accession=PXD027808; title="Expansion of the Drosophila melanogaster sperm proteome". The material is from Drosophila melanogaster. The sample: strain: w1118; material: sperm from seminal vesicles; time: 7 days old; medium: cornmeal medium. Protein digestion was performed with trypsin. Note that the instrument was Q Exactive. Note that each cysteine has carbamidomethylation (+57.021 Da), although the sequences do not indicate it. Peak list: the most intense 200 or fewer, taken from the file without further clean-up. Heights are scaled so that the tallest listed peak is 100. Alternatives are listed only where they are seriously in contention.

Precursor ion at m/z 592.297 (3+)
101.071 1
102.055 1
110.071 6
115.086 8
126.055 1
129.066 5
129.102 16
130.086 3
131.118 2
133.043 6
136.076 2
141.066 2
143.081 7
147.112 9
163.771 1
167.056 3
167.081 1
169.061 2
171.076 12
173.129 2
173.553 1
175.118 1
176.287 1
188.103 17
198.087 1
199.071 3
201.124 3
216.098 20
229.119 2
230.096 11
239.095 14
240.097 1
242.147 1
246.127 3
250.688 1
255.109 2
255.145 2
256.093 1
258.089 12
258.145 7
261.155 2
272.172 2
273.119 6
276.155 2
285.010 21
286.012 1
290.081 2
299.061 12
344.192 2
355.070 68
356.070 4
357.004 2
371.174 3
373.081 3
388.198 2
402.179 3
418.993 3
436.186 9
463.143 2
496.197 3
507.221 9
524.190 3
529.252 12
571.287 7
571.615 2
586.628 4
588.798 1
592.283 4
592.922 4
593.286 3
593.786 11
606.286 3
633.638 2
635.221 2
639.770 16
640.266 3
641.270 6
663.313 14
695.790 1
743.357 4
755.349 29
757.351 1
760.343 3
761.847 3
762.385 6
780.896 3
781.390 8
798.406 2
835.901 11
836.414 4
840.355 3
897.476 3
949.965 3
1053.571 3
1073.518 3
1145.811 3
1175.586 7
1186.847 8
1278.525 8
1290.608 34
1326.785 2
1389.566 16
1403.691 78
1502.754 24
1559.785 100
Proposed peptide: NTGVIDREQVGVACEK - very strong, 99%
Bond coverage: 12 of 15; Protein match: AT17667p (Dmel\CG15177, Q9VI39); Observed mass: 1773.869 Da
What each peak is: 101.071 imm Q, 102.055 imm E, 129.102 y1-H2O, 130.086 y1-NH3, 133.043 imm C(cam), 147.112 y1, 188.103 a2, 198.087 b2-H2O, 199.071 b2-NH3, 201.124 int ID-CO, 216.098 b2, 229.119 int ID, 255.109 b3-H2O, 256.093 b3-NH3, 258.145 y2-H2O, 273.119 b3, 276.155 y2, 290.081 int CE, 436.186 y3, 507.221 y4, 606.286 y5, 663.313 y6, 762.385 y7, 1175.586 y10, 1290.608 y11, 1403.691 y12, 1502.754 y13, 1559.785 y14